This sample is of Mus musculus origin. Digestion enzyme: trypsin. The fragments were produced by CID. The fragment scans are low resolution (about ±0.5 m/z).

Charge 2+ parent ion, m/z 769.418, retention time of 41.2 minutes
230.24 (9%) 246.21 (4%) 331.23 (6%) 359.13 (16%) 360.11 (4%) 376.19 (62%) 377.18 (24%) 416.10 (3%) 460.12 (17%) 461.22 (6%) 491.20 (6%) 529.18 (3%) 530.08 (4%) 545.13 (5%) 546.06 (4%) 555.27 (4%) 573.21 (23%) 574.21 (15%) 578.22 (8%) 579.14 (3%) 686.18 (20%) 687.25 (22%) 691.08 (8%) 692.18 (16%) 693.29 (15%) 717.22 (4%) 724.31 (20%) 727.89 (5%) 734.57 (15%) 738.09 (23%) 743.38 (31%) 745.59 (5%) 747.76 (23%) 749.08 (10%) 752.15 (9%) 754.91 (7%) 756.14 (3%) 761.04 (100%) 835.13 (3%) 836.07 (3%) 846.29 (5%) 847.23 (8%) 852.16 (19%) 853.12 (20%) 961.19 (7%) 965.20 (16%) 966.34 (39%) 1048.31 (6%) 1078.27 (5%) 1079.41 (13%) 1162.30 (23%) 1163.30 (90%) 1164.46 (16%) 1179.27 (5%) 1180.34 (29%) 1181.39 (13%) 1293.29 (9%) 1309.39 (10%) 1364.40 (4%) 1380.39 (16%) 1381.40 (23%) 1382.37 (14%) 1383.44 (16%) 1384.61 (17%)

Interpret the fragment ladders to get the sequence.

The neutral mass is 1536.821 Da for the 2+ precursor at m/z 769.418.

y series (read from the C-terminus; start 19.018, water plus a proton):
y1 376.19: +357.17 = K(+229.16)
y2 491.20: +115.01 = D
y3 578.22: +87.02 = S
y4 692.18: +113.96 = N
y5 852.16: +159.98 = C(+57.02)
y6 965.20: +113.04 = L/I
y7 1078.27: +113.07 = L/I
y8 1179.27: +101.00 = T
How far from the last y ion to MH+? 358.56 = E with the terminal +229.16

Take a proton (1.007) as the start and read the b series from the N-terminus:
b1 359.13: +358.12 = E with the terminal +229.16
b2 460.12: +100.99 = T
b3 573.21: +113.09 = L/I
b4 686.18: +112.97 = L/I
b5 846.29: +160.11 = C(+57.02)
b(n) 1162.30: +316.01 = maybe C(+57.02) + R; order not shown
MH+ minus water minus the last b ion: 357.52 = K(+229.16)

Peptide match (+229.16)-ETILC(+57.02)NSDK(+229.16); calc. mass 1536.822 Da. Note that the steps do not separate L from I.

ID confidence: secure, 99%
Assignments:
331.23 → a1
359.13 → b1
360.11 → b1 isotope
376.19 → y1
460.12 → b2
461.22 → b2 isotope
491.20 → y2
545.13 → a3
555.27 → b3-H2O
573.21 → b3
578.22 → y3
579.14 → y3 isotope
686.18 → b4
692.18 → y4
761.04 → prec-NH3++
835.13 → y5-NH3
846.29 → b5
852.16 → y5
965.20 → y6
1078.27 → y7
1162.30 → b8
1179.27 → y8